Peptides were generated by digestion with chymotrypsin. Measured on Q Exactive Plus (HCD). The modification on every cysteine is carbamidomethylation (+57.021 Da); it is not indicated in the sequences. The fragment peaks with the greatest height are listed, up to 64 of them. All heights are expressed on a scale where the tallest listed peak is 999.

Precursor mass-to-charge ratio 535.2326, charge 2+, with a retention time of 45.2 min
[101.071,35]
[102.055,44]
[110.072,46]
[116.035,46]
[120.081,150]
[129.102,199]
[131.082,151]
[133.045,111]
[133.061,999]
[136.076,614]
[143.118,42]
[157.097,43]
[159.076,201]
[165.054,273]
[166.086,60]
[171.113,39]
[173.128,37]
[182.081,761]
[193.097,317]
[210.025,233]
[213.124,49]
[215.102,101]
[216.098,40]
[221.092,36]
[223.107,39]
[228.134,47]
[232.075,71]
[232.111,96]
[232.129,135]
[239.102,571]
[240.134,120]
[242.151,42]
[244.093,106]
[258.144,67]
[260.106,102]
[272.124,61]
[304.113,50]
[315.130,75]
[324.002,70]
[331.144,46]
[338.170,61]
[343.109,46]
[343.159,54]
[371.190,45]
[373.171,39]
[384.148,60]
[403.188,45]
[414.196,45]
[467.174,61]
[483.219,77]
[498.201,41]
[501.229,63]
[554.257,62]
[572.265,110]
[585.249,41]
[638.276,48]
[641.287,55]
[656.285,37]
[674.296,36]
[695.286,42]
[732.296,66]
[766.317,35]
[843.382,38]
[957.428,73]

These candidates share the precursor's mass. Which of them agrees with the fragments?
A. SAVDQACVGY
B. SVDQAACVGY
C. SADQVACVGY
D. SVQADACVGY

SAVDQACVGY, choice A. b and y ions matched in the spectrum: 10 for A, 7 for B, 8 for C and 7 for D.

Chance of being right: 99%
Peak labels: 182.08 = y1; 239.10 = y2; 338.17 = y3; 498.20 = y4; 159.08 = b2; 258.14 = b3; 373.17 = b4; 501.23 = b5; 572.27 = b6; 732.30 = b7; 221.09 = y2-18; 240.13 = b3-18; 483.22 = b5-18; 554.26 = b6-18; 131.08 = a2; 315.13 = int(DQA); 331.14 = int(ACV); 343.16 = int(VDQ); 414.20 = int(AVDQ); 101.07 = Q immonium; 136.08 = Y immonium